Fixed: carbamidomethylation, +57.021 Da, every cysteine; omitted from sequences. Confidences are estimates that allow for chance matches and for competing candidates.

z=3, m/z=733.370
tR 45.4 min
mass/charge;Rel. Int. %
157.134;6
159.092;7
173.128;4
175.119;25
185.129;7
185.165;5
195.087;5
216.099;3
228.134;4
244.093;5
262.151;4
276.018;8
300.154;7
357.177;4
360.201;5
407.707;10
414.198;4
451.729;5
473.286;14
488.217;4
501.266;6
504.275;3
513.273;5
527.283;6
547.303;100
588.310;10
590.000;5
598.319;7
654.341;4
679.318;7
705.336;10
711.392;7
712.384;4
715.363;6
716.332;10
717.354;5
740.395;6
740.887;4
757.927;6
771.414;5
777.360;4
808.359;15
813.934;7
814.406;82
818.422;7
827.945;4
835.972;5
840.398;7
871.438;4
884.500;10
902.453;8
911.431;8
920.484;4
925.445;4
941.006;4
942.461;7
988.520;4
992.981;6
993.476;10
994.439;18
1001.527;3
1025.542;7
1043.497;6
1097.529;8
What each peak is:
814.406  y8
175.119  y1
473.286  y5
407.707  y8++
588.310  y6
185.129  b2
598.319  b7
711.392  b8
300.154  b3
942.461  y9
1043.497  y10
527.283  b6
157.134  a2
244.093  internal DAG
360.201  y4
717.354  y7
357.177  internal DLGA
925.445  y9-NH3
228.134  internal AGV
Top hit: LADAGVALAATSNTQPEDLGAGR, near certain, 99%
PTMs: none
Share of listed intensity explained: 37%
Protein's organism: Frankia alni
Measured neutral mass: 2197.088 Da

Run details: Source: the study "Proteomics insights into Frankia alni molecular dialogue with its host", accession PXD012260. Organism of origin: Frankia alni ACN14a. The proteins had been digested by trypsin. Instrument | Q Exactive.